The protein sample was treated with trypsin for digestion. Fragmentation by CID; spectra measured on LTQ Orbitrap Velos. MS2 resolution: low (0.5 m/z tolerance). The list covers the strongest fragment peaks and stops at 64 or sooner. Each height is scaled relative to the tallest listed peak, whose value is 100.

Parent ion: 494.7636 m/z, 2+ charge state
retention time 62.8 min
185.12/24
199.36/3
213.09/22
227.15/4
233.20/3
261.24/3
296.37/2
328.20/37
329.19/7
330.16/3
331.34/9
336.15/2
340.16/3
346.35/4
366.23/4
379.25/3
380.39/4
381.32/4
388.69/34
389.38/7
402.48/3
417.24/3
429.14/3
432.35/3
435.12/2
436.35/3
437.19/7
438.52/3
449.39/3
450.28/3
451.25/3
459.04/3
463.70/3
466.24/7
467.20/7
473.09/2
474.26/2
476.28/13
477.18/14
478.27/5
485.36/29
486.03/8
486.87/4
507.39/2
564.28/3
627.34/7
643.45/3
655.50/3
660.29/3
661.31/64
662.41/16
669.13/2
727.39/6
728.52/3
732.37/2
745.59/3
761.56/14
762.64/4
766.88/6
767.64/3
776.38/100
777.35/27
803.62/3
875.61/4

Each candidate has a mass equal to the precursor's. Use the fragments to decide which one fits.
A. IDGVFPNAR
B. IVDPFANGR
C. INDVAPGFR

IVDPFANGR, choice B. Matches (b and y ions) = 3 for A, 12 for B and 6 for C.

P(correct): 99%
Peak annotations:
a2: 185.12
b2: 213.09
b3: 328.20
y6++: 331.34
y7++: 388.69
y4: 417.24
precursor-H2O++: 486.03
y5: 564.28
b6: 643.45
y6: 661.31
y6 M+1: 662.41
y7: 776.38
y7 M+1: 777.35